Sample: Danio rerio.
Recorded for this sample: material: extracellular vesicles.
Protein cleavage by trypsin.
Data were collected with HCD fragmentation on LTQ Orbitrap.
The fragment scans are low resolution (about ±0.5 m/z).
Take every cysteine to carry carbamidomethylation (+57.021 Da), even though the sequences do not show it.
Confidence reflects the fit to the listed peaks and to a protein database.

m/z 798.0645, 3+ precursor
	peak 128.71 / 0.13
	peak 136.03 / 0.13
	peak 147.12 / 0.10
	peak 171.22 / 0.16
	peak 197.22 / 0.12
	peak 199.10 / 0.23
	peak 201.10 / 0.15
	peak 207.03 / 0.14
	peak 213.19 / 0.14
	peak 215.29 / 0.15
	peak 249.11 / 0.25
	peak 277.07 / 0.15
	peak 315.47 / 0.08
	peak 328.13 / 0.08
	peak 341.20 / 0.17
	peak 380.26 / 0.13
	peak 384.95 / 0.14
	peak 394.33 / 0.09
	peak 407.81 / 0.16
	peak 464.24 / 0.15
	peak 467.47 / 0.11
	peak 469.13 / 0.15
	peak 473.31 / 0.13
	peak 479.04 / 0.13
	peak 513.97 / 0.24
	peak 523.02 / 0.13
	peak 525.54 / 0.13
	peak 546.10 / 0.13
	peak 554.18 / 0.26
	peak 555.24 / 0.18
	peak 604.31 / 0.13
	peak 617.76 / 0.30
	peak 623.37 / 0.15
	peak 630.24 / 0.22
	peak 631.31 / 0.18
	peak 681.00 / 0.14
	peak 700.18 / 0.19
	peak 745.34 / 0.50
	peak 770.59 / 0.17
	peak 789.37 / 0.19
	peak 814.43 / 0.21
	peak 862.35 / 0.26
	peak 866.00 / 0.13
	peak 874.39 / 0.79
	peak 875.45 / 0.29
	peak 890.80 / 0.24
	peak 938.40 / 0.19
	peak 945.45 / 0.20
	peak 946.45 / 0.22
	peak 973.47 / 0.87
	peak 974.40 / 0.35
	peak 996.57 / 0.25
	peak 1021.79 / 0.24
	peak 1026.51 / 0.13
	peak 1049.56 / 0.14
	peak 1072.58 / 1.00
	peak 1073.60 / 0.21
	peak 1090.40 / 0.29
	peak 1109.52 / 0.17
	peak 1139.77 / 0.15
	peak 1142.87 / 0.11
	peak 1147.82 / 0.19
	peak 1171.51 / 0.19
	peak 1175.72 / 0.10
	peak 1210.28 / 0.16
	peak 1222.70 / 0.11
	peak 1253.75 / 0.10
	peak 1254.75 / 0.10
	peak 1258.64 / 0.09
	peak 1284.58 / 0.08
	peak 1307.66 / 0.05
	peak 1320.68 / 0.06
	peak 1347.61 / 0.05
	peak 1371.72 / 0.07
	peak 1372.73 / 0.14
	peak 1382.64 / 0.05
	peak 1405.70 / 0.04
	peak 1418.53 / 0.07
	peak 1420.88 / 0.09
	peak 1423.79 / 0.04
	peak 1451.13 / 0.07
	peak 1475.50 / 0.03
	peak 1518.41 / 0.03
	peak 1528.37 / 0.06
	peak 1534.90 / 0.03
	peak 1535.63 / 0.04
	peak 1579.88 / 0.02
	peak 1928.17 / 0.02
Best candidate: FEPQDQLYSLVVVEDNNNIR, probability 0.99
Monoisotopic mass: 2391.1707 Da | Mass error: +0.4 ppm | Share of listed intensity explained: 40% | Bonds covered: 11 of 19 | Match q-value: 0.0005 | From protein: Pregnancy zone protein isoform X5 (a2m3a, A0A8M6YXV1) | Precursor neutral mass: 2391.172 Da | Order not shown by the fragments: F1-E2, P3-Q4, D5-L7, E14-D15, N16-I19
Annotated peaks:
Y immonium	136.03
a2	249.11
b2	277.07
y5	630.24
y6 or b6	745.34
y7	874.39
y7 M+1	875.45
y16++	946.45
y8	973.47
y8 M+1	974.40
y18-H2O++	1049.56
y9	1072.58
y9 M+1	1073.60
b9-H2O	1090.40
b19++	1109.52
y10	1171.51
y11	1284.58
b11	1320.68
y12	1371.72
y13	1534.90